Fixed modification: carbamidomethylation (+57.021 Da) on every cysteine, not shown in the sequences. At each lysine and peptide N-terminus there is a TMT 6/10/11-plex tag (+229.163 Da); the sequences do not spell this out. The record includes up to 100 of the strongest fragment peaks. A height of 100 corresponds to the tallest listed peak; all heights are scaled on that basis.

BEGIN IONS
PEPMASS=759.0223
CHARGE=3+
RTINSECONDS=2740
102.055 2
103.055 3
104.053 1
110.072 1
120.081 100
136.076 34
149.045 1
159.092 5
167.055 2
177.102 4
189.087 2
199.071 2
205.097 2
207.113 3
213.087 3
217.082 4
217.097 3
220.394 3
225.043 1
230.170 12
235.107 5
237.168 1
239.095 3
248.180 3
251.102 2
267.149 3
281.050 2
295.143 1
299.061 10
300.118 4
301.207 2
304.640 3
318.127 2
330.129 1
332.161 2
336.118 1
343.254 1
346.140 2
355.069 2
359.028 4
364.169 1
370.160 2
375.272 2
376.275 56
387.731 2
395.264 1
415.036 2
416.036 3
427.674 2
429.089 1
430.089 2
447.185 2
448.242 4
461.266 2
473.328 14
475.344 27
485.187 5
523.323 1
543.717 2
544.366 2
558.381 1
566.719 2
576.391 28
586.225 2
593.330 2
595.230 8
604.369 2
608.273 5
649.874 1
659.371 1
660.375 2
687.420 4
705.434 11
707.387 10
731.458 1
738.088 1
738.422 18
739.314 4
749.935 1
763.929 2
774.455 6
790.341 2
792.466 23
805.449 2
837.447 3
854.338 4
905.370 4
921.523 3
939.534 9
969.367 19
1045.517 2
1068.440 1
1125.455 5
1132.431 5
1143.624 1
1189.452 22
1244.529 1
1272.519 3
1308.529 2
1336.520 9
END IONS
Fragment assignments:
y1	376.275
y2	475.344
y3	576.391
y4	705.434
y5	792.466
y6	939.534
y8	1143.624
b1	301.207
b2	448.242
b3	608.273
b4	739.314
b5	854.338
b6	969.367
b7	1132.431
b8	1189.452
b9	1336.520
y3-H2O	558.381
y4-H2O	687.420
y5-H2O	774.455
y5-H2O 2+	387.731
y6-H2O	921.523
y6-H2O 2+	461.266
b5-CH4SO	790.341
b6-CH4SO	905.370
b8-CH4SO	1125.455
b9-CH4SO	1272.519
a9	1308.529
internal GF-CO	177.102
internal SE-CO	189.087
internal SE-H2O	199.071
internal GF	205.097
internal FS-CO	207.113
internal SE	217.082
internal FS-H2O	217.097
internal FS	235.107
internal FF-CO	267.149
internal FF	295.143
internal SET-H2O	300.118
internal SET	318.127
internal DYG	336.118
immonium E	102.055
immonium M	104.053
immonium F	120.081
immonium Y	136.076
intact tag	230.170
ID: AM(+15.99)CMDDYGFFSETVK
How sure: 99%
Mods: oxidation on M2; Elemental formula: C94[13C]8H153N19[15N]2O31S3; Calculated monoisotopic mass: 2274.0413 Da; Precursor error: +1.7 ppm; Bond coverage: 14 of 14; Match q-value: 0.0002; Observed mass: 2274.045 Da

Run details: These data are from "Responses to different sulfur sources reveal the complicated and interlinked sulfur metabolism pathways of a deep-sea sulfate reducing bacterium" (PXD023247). The sample comes from Oceanidesulfovibrio marinus. Recorded for this sample: run type: fraction series; strain: CS1; material: cells. The protease here was trypsin. The spectra come from Q Exactive Plus, and fragmentation was by HCD.